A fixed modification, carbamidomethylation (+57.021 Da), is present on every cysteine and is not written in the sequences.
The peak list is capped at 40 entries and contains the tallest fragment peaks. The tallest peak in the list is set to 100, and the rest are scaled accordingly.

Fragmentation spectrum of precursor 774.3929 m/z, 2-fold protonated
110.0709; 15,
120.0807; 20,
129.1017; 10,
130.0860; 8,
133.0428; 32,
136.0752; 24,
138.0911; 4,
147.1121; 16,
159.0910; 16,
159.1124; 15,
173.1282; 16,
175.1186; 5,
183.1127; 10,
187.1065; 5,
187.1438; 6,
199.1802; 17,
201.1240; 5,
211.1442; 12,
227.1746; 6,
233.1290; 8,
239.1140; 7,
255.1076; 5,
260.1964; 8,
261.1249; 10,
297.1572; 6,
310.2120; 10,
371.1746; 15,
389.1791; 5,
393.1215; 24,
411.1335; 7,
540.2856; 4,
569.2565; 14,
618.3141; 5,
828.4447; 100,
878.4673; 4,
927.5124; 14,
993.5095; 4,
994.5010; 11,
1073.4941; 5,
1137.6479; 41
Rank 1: YSCPLVPLENDLK
Certainty: 0.99
Other possibilities: -
Modified residues: only the fixed ones
Calculated monoisotopic mass: 1546.7701 Da
Mass error: +0.7 ppm
Backbone bonds with an ion: 6 of 12
Residues the ladder does not order: Y1-C3, P4-L5, P7-L8, E9-D11
Peak identities: 129.1017 [y1-18] | 130.0860 [y1-17] | 133.0428 [C(cam) immonium] | 136.0752 [Y immonium] | 147.1121 [y1] | 211.1442 [internal PL] | 260.1964 [y2] | 310.2120 [internal PLV] | 371.1746 [internal CPL] | 393.1215 [b3-18] | 411.1335 [b3] | 569.2565 [internal PLEND] | 618.3141 [y5] | 828.4447 [y7] | 927.5124 [y8] | 1137.6479 [y10]

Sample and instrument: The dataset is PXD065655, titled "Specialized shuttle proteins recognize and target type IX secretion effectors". organism=Flavobacterium johnsoniae. Sample details: strain: CJ1827 (streptomycin-resistant derivative of ATCC 17061); material: cell lysate; medium: Casitone Yeast Extract (CYE); extract: anti-GFP co-immunoprecipitation after DSSO cross-linking. The peptides come from proteins digested with trypsin. The instrument in this experiment was Q Exactive Plus. The software merged each recognised isotope cluster into one peak at charge 1.